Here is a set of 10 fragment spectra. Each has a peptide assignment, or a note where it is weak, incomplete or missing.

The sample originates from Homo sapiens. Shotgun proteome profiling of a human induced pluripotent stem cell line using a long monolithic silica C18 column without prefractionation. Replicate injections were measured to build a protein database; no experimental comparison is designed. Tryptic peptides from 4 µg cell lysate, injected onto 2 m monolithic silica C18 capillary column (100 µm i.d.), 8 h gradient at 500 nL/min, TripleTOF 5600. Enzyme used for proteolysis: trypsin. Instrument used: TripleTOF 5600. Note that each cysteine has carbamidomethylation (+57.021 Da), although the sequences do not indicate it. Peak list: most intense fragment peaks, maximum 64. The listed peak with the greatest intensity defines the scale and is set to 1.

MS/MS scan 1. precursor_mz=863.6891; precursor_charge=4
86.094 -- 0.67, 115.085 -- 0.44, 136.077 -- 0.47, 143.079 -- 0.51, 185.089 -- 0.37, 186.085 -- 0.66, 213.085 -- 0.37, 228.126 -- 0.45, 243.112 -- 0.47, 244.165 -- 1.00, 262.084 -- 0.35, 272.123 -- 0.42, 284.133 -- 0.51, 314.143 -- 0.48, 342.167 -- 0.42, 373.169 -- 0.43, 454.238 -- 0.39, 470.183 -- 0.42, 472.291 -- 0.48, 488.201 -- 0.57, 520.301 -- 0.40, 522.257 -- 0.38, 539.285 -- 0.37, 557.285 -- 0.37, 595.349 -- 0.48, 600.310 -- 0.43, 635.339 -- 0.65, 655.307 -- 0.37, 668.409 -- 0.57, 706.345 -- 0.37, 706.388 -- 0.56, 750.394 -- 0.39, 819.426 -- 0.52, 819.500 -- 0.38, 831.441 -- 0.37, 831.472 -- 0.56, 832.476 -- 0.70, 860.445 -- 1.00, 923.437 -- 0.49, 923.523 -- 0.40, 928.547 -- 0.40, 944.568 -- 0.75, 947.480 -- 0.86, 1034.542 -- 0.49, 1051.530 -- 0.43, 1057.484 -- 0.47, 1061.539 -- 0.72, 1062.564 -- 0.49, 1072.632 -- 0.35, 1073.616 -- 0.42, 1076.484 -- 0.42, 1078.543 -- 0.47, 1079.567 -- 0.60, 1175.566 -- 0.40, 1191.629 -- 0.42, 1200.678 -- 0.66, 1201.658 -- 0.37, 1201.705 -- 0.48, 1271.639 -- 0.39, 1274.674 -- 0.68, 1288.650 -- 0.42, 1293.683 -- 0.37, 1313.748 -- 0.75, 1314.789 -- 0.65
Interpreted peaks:
86.094  imm(L/I)
115.085  a2
136.077  imm(Y)
143.079  b2
244.165  y2
272.123  b3
373.169  b4
470.183  b5-H2O
488.201  b5
522.257  y9-H2O^2
860.445  y7
947.480  y8
1061.539  y9
1175.566  b12-H2O
1271.639  y11-NH3
1288.650  y11
Plausible peptides:
  AAETDPGMVHLALGSDLTTLGLNLNSPENLYPK 0.90
Backbone bonds with an ion: 9 of 32; Protein match: CCR4-NOT transcription complex subunit 2 (CNOT2, Q9NZN8); Precursor neutral mass: 3450.727 Da

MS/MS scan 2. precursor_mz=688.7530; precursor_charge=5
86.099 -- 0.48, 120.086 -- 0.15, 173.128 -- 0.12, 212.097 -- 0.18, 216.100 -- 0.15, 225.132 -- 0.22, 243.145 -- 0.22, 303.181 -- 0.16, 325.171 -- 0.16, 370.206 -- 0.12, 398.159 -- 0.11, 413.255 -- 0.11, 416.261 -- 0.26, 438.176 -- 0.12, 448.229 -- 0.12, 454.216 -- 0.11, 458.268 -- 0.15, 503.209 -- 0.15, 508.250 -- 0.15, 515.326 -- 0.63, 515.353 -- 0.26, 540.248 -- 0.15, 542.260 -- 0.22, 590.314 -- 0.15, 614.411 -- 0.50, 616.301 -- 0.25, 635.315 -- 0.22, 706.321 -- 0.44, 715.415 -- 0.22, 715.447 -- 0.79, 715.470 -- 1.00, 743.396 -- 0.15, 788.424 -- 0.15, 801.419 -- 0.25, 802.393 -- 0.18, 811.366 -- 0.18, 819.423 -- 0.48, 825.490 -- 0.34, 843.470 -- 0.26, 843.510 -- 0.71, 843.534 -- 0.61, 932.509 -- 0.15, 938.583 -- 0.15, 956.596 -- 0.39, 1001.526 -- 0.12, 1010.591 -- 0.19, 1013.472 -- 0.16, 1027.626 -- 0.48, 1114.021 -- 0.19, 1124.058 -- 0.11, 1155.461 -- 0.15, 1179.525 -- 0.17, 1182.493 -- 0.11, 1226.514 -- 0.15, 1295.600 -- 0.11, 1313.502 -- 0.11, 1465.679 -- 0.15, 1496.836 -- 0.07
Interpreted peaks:
86.099  imm(L/I)
216.100  internal SQ
303.181  y2
413.255  y7-H2O^2
416.261  y3
438.176  internal HADN
515.326  y4
635.315  b5
715.447  y6
801.419  b7-H2O
802.393  b7-NH3
819.423  b7
825.490  y7-H2O
843.510  y7
932.509  b8
938.583  y8-H2O
956.596  y8
1001.526  b9-H2O
1010.591  y9-NH3
1027.626  y9
1114.021  b20-H2O^2
Plausible peptides:
  YTLEQALLSASQEIEMHADNPAAIQTVVLQR 0.90
Backbone bonds with an ion: 10 of 30; Protein match: Pleckstrin homology domain-containing family A member 5 (PLEKHA5, Q9HAU0); Precursor neutral mass: 3438.729 Da

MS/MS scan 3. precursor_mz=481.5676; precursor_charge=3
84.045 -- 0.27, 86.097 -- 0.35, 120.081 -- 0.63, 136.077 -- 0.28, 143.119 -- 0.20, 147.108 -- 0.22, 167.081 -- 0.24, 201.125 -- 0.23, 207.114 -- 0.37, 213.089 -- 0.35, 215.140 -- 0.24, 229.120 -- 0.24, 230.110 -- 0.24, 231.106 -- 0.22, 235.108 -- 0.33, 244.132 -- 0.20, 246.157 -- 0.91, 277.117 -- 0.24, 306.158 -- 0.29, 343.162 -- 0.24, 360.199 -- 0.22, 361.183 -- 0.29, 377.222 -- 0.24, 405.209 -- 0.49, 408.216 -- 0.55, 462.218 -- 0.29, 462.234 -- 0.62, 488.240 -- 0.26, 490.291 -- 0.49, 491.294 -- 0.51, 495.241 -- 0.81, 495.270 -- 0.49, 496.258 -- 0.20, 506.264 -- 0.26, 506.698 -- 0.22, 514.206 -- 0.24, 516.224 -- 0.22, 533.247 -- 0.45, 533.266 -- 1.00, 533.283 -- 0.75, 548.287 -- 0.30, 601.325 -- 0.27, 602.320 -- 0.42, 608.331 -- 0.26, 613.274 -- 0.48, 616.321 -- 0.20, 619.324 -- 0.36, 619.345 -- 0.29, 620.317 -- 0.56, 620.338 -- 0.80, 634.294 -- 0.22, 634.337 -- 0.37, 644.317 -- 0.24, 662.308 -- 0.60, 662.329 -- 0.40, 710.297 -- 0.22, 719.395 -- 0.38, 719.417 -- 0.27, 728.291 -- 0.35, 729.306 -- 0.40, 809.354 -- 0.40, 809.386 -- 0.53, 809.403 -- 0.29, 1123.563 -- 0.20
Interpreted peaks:
84.045  imm(E-H2O)
120.081  imm(F)
136.077  imm(Y)
207.114  a2
235.108  b2
246.157  y2
361.183  y3
405.209  b4
462.234  y4
506.264  b5
533.266  y5
616.321  b6-H2O
662.308  y6
809.386  y7
Plausible peptides:
  YAAVTQFEATDAR 0.99
Backbone bonds with an ion: 9 of 12; Precursor neutral mass: 1441.681 Da

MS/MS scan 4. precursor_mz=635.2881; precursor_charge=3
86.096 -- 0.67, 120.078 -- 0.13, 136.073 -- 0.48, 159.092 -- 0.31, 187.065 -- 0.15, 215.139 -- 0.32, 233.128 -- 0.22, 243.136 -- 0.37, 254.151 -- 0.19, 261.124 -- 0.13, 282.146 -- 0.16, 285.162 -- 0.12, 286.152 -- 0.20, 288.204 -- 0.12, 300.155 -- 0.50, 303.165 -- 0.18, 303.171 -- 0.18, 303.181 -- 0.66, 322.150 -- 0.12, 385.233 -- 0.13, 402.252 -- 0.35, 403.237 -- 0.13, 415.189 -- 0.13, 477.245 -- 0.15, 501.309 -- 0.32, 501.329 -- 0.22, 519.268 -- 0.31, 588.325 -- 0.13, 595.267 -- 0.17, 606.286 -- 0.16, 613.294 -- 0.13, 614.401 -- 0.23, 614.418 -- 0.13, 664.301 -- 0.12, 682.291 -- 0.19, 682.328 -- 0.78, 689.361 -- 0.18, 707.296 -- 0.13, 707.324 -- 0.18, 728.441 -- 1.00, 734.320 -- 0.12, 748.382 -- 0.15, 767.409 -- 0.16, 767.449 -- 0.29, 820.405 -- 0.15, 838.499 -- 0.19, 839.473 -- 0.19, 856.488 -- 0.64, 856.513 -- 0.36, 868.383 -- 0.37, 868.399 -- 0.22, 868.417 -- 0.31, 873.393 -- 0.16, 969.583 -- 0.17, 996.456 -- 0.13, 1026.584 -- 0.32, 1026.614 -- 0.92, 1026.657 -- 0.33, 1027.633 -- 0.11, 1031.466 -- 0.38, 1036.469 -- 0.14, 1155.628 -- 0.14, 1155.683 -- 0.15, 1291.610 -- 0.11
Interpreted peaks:
86.096  imm(L/I)
136.073  imm(Y)
159.092  imm(W)
282.146  b3-H2O
286.152  y2-NH3
300.155  b3
303.181  y2
415.189  b4
595.267  b6-H2O
613.294  b6
664.301  y5-H2O
682.328  y5
868.399  y6
873.393  b8
1031.466  y7
1036.469  b9
1291.610  y9
Plausible peptides:
  EGIDPTPYYWYTDQR 0.99
Backbone bonds with an ion: 7 of 14; Protein match: Asparagine--tRNA ligase, cytoplasmic (NARS1, O43776); Precursor neutral mass: 1902.842 Da

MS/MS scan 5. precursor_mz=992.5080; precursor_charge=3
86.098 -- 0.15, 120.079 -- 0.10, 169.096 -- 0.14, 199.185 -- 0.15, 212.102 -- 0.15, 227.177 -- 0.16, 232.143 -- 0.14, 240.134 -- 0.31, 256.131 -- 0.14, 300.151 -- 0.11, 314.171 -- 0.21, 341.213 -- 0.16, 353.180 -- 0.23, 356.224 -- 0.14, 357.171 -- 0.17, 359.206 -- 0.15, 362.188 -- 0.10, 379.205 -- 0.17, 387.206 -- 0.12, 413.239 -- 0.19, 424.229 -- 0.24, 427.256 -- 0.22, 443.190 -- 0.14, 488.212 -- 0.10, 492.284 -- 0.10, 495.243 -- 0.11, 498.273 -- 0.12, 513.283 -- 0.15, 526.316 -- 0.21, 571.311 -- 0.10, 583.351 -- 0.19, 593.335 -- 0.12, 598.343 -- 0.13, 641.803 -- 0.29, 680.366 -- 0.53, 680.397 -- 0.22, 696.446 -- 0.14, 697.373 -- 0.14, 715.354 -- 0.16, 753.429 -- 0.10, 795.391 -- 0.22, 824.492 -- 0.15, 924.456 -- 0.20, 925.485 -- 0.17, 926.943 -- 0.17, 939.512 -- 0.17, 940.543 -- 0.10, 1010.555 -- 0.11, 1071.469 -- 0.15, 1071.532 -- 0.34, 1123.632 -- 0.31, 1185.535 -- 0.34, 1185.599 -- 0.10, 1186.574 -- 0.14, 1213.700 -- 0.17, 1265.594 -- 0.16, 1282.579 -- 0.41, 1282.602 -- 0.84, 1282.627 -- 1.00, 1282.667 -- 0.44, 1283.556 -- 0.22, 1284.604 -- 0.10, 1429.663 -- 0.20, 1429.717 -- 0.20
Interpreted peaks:
86.098  imm(L/I)
120.079  imm(F)
169.096  internal AP
212.102  internal PN
227.177  b2
232.143  y2
240.134  internal PAA
256.131  internal APS
314.171  internal LEA
353.180  internal APSP
356.224  b3
362.188  y3-NH3
379.205  y3
413.239  internal LEAV
427.256  b4
488.212  internal PNFE
492.284  y4
526.316  b5
583.351  b6
593.335  y5
641.803  y11^2
680.366  y6
715.354  y12^2
795.391  y7
824.492  b8
924.456  y8
926.943  y17^2
939.512  b9
1123.632  b11
1185.535  y10
1265.594  y11-NH3
1282.602  y11
1429.663  y12
Plausible peptides:
  ILEAVGLQDIAPSPAAFPNFEDSTLFGR 0.99
Backbone bonds with an ion: 18 of 27; Protein match: SURP and G-patch domain-containing protein 2 (SUGP2, Q8IX01); Precursor neutral mass: 2974.502 Da

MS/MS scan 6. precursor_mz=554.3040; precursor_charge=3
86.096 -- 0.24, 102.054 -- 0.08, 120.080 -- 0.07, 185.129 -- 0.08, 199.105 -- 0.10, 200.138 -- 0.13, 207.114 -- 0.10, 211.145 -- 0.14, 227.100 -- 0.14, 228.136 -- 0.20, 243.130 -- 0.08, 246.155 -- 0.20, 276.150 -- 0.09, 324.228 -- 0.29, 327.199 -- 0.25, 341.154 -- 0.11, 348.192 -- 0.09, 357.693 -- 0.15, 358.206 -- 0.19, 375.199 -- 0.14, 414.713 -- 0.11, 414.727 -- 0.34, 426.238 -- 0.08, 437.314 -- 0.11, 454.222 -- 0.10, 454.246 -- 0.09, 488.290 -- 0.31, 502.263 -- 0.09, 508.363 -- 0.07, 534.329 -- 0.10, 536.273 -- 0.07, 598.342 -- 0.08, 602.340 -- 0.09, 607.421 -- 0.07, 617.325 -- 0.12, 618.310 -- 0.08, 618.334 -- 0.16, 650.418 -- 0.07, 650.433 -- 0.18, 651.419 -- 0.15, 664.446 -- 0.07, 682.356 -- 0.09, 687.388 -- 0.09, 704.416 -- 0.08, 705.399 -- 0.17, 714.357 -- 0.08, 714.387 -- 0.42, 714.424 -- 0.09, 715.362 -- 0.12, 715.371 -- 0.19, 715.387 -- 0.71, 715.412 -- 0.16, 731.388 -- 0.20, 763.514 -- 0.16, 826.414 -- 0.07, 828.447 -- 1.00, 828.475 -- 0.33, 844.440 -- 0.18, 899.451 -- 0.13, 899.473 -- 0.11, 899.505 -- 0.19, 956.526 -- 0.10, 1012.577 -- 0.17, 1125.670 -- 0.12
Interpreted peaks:
86.096  imm(L/I)
102.054  imm(E)
120.080  imm(F)
246.155  y2
357.693  y6^2
375.199  y3
488.290  y4
502.263  b5-H2O
617.325  y5
618.334  y5 M+1
714.387  y6
Plausible peptides:
  ATSFLLALEPELEAR picked at isotope +1 0.75
  LPLLEFMITDLEAR 0.10
Different peptides fit this precursor.
Precursor neutral mass: 1659.890 Da (M+1 peak)

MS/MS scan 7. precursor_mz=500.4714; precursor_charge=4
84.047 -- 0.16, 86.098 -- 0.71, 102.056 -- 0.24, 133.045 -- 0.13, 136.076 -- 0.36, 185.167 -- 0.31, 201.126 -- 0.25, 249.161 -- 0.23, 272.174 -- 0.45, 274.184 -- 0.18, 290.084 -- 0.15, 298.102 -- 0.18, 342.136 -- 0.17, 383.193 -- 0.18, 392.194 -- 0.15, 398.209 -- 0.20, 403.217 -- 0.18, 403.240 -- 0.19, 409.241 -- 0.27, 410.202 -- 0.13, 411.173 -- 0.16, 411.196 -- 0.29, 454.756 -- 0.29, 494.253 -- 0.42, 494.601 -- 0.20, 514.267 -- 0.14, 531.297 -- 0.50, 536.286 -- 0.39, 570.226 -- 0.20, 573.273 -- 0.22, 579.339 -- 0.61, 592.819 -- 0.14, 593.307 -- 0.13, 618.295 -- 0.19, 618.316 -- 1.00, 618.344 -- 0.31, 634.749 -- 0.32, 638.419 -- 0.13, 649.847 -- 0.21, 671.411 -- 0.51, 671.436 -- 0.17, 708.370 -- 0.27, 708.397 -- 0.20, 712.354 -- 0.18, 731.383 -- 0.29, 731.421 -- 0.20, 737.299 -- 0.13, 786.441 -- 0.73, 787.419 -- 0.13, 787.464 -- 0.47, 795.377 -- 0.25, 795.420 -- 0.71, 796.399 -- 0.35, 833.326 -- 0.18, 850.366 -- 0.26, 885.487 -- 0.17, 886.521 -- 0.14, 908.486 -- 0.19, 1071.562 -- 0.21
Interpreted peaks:
86.098  imm(L/I)
102.056  imm(E)
133.045  imm(C(cam))
274.184  y2
403.240  y3
514.267  y4-NH3
531.297  y4
570.226  b10^2
618.316  y5
634.749  b11^2
731.421  y6
833.326  b8-NH3
850.366  b8
Plausible peptides:
  NPCHNGGLCEEISQEVR 0.90
Backbone bonds with an ion: 7 of 16; Protein match: Lactadherin (MFGE8, Q08431); Precursor neutral mass: 1997.856 Da

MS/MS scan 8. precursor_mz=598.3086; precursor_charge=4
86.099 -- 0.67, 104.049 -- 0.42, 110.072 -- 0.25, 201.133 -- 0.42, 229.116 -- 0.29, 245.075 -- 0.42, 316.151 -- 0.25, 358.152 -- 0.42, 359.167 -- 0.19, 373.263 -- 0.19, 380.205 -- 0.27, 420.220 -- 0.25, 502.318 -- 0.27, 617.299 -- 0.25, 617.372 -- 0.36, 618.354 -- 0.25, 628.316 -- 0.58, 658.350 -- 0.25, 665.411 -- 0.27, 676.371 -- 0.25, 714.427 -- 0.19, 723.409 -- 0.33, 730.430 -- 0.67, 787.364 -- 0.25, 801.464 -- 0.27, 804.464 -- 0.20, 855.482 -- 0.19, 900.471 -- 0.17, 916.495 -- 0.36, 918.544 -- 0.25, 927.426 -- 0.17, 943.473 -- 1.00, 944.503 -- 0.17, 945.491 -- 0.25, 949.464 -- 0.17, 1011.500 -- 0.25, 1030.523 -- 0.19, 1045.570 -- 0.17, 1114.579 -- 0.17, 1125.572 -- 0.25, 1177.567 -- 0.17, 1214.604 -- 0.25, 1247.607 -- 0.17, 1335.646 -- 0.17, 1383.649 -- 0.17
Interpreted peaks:
502.318  y4
628.316  b5
723.409  b6-H2O
730.430  y6
801.464  y7
916.495  y8
943.473  b8
1125.572  b10-H2O
1214.604  b11
1247.607  y11
Plausible peptides:
  KLQEELSDLSAMEDALDELIK 0.90
Backbone bonds with an ion: 8 of 20; Protein match: Transcription factor E2F6 (E2F6, O75461); Precursor neutral mass: 2389.205 Da

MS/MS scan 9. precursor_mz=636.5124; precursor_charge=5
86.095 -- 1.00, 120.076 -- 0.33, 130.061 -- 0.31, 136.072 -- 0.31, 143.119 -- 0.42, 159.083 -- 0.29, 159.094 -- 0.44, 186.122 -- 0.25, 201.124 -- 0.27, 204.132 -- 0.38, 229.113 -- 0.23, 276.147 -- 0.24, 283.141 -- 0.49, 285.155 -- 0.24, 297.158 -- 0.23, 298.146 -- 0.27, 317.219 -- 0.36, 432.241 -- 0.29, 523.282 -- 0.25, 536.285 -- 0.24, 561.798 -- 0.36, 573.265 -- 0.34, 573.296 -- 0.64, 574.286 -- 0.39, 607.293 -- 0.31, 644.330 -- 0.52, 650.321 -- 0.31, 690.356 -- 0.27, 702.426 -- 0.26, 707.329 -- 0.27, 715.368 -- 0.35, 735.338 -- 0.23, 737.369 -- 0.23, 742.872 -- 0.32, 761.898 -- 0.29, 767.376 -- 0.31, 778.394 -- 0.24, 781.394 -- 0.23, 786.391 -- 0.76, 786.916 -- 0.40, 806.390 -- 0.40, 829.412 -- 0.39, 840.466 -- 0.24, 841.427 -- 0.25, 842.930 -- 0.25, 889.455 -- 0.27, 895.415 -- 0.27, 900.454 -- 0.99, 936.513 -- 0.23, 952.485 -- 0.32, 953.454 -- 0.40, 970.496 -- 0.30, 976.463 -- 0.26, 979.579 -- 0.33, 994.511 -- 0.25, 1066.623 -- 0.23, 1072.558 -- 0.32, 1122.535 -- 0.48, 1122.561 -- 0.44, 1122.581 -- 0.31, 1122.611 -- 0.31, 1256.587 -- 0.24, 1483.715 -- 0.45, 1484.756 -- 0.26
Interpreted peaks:
86.095  imm(L/I)
143.119  a2
159.094  imm(W)
204.132  y2
317.219  y3
432.241  y4
561.798  y9^2
690.356  y11-H2O^2
742.872  y12^2
786.391  y13^2
829.412  y7-NH3
842.930  y14^2
900.454  y15^2
994.511  b10
1122.561  b11
1122.581  y9
1484.756  y12
Plausible peptides:
  AVTLHDQGTAQWADLSSQFYLREEDIGK 0.90
Backbone bonds with an ion: 10 of 27; Protein match: Ubiquitin-like modifier-activating enzyme 1 (UBA1, P22314); Precursor neutral mass: 3177.526 Da

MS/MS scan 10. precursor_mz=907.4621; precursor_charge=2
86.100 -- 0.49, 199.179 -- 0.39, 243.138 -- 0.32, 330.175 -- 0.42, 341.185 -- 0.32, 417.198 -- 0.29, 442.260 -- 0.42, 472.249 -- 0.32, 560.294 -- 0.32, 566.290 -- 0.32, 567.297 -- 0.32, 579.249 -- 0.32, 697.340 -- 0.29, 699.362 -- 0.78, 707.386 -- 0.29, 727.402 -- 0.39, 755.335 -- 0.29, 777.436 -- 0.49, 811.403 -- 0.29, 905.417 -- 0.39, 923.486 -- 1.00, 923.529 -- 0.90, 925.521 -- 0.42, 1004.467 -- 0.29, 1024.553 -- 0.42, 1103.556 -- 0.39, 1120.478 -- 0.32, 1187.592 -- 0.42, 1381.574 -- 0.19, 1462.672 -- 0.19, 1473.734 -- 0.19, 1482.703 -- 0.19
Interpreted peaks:
560.294  y5
905.417  b8
1004.467  b9
1024.553  y9
1482.703  b13
Plausible peptides:
  VTMQKSDDVLHDLGQK 0.70
  RPSTRTPNANGTERTR 0.10
Different peptides fit this precursor.
Precursor neutral mass: 1812.910 Da